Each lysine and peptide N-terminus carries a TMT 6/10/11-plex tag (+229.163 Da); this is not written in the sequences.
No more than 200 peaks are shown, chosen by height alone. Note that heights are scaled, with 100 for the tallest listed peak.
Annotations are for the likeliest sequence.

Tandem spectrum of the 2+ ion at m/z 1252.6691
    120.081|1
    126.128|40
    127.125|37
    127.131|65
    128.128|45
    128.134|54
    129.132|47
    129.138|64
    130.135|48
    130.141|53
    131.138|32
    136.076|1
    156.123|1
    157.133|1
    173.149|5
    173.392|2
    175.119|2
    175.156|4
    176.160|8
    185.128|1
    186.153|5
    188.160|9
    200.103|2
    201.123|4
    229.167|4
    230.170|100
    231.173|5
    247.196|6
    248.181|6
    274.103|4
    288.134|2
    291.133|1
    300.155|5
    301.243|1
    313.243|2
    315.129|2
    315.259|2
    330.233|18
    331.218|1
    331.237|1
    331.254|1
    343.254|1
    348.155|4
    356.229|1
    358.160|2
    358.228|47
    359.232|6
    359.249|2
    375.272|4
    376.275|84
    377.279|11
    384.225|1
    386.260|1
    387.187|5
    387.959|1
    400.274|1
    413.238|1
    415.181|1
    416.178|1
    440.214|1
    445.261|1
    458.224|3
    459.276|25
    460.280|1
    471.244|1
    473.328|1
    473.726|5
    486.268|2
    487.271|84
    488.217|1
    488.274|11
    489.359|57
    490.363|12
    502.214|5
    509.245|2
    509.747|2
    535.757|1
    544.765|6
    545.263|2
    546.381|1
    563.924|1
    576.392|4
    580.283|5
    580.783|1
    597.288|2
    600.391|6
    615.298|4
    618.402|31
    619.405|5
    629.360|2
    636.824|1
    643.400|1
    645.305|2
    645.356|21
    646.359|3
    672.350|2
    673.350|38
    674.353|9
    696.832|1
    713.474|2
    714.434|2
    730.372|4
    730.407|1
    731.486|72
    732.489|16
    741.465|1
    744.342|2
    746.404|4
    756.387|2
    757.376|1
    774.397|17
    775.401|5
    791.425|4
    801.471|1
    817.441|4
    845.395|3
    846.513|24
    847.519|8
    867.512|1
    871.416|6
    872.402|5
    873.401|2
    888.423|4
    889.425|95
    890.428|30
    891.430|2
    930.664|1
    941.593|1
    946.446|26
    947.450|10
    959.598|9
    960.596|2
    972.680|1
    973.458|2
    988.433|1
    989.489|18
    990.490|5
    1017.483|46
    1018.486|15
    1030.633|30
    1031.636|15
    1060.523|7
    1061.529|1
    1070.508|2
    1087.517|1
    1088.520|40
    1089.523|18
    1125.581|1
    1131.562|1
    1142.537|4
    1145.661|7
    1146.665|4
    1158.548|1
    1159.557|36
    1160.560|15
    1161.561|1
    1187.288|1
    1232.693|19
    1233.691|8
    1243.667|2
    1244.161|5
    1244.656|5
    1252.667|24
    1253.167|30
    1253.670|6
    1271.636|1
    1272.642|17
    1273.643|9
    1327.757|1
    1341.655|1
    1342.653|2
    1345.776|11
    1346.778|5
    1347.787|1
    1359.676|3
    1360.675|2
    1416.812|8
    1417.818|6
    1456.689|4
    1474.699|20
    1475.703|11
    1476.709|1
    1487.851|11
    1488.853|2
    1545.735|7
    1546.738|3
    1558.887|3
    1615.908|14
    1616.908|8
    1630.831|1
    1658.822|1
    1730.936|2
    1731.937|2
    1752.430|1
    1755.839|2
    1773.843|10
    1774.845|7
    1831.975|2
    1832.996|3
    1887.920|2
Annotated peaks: whole tag = 230.170, b5 = 889.425, y1 = 376.275, b2 = 487.271, y4 = 731.486, tag reporter = 127.131, tag reporter = 129.138, y2 = 489.359, tag reporter = 128.134, tag reporter = 130.141, tag reporter = 130.135, b1 = 358.228, tag reporter = 129.132, b7 = 1017.483, tag reporter = 128.128, tag reporter = 126.128, b8 = 1088.520, b3 = 673.350, tag reporter = 127.125, b9 = 1159.557, tag reporter = 131.138, y3 = 618.402, y7 = 1030.633, prec^2 isotope = 1253.167, b5 isotope = 890.428, b6 = 946.446, a2 = 459.276, prec^2 = 1252.667, y5 = 846.513, a3 = 645.356, b12 = 1474.699, y9 = 1232.693, a7 = 989.489, a1 = 330.233, b8 isotope = 1089.523, b10 = 1272.642, b4 = 774.397, y4 isotope = 732.489, b9 isotope = 1160.560, b7 isotope = 1018.486, y7 isotope = 1031.636, y14 = 1615.908, y2 isotope = 490.363, b12 isotope = 1475.703, y1 isotope = 377.279, y10 = 1345.776, b2 isotope = 488.274, y12 = 1487.851, b6 isotope = 947.450, b15 = 1773.843, b10 isotope = 1273.643, y6 = 959.598, b3 isotope = 674.353, y11 = 1416.812, y9 isotope = 1233.691, y5 isotope = 847.519, y14 isotope = 1616.908, a8 = 1060.523, b13 = 1545.735, b15 isotope = 1774.845, y8 = 1145.661, y11 isotope = 1417.818, b5-H2O = 871.416, y3-H2O = 600.391, b1 isotope = 359.232, prec^2 2nd isotope = 1253.670, y3 isotope = 619.405, a7 isotope = 990.490, prec-NH3^2 = 1244.161, whole tag isotope = 231.173, internal ALSD = 387.187, internal DAL = 300.155, b4 isotope = 775.401, y10 isotope = 1346.778, b5-NH3 = 872.402, prec-NH3^2 isotope = 1244.656, b12-H2O = 1456.689, b9-NH3 = 1142.537, internal TDG = 274.103, a4 = 746.404, y8 isotope = 1146.665, internal LS = 201.123, b13 isotope = 1546.738, y13 = 1558.887, a3 isotope = 646.359, b11 = 1359.676, internal DGAA = 315.129, y15 = 1730.936, y1-NH3 = 359.249, b4-H2O = 756.387, b15-H2O = 1755.839, y16 = 1831.975, internal DLE = 358.160, y12 isotope = 1488.853, y15 isotope = 1731.937, b11 isotope = 1360.675, y4-H2O = 713.474, prec-H2O^2 = 1243.667, b5 2nd isotope = 891.430, y6 isotope = 960.596, b8-H2O = 1070.508, b5-NH3 isotope = 873.401, b11-NH3 = 1342.653, internal GAA = 200.103, internal WT = 288.134, b12 2nd isotope = 1476.709, b4-NH3 = 757.376, a1 isotope = 331.237, a8 isotope = 1061.529, internal LDLE = 471.244, a9 = 1131.562, a14 = 1630.831, b11-H2O = 1341.655, internal DALD = 415.181, y10 2nd isotope = 1347.787, b9 2nd isotope = 1161.561, y6-H2O = 941.593, b14 = 1658.822, internal ALDL = 413.238, y10-H2O = 1327.757, a2 isotope = 460.280, internal AL = 185.128, internal AL-CO = 157.133
First choice: QEWTDGAAALSDALDLEIK, firm
PTMs: only the fixed ones | Intensity explained: 92% | Backbone bonds with an ion: 18 of 18 | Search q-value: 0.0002 | Measured neutral mass: 2503.324 Da | Order not shown by the fragments: none

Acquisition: The sample material stems from Drosophila melanogaster. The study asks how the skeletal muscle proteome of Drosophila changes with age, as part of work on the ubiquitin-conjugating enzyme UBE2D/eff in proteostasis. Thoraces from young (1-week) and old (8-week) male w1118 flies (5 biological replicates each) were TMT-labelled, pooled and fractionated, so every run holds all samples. Proteolysis was carried out with trypsin. Mass spectrometer Orbitrap Fusion, fragmentation HCD.